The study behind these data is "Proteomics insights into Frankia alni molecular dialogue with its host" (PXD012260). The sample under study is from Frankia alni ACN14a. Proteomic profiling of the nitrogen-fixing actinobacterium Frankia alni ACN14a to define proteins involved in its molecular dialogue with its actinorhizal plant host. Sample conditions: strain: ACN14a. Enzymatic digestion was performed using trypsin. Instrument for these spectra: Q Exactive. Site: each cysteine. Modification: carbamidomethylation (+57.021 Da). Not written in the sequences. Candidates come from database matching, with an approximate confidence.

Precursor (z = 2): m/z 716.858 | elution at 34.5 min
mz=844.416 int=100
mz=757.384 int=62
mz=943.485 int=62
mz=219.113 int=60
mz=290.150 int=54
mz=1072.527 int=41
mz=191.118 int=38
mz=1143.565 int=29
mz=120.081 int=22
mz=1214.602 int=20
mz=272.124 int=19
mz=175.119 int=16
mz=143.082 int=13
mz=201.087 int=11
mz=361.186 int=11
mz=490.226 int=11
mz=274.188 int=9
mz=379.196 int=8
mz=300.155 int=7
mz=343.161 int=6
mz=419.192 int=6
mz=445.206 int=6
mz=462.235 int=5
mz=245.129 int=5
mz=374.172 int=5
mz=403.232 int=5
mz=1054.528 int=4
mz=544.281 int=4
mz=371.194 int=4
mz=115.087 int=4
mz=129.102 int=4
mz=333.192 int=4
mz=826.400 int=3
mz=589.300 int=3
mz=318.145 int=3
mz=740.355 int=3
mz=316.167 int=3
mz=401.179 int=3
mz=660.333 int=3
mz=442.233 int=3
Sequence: AFAAEVSPQEEVR [high]
Modified residues: none | Calculated mass: 1431.6994 Da | Matched intensity: 93% | Backbone bonds with an ion: 10 of 12 | Protein match: Acyl-CoA dehydrogenase (FRAAL0379, Q0RTP3) | Position in protein: 20-32 | Order taken from the database: A1-F2, Q9-E10
Ions assigned:
- y1, 175.119
- y2, 274.188
- y3, 403.232
- y5, 660.333
- y6, 757.384
- y6++, 379.196
- y7, 844.416
- y8, 943.485
- y9, 1072.527
- y10, 1143.565
- y11, 1214.602
- b2, 219.113
- b3, 290.150
- b4, 361.186
- b5, 490.226
- b6, 589.300
- y6-NH3, 740.355
- y7-H2O, 826.400
- a2, 191.118
- a4, 333.192
- a5, 462.235
- int. AA-CO, 115.087
- int. AA, 143.082
- int. AE, 201.087
- int. AAE, 272.124
- int. AEV, 300.155
- int. AAEV, 371.194
- int. FAAE, 419.192
- imm F, 120.081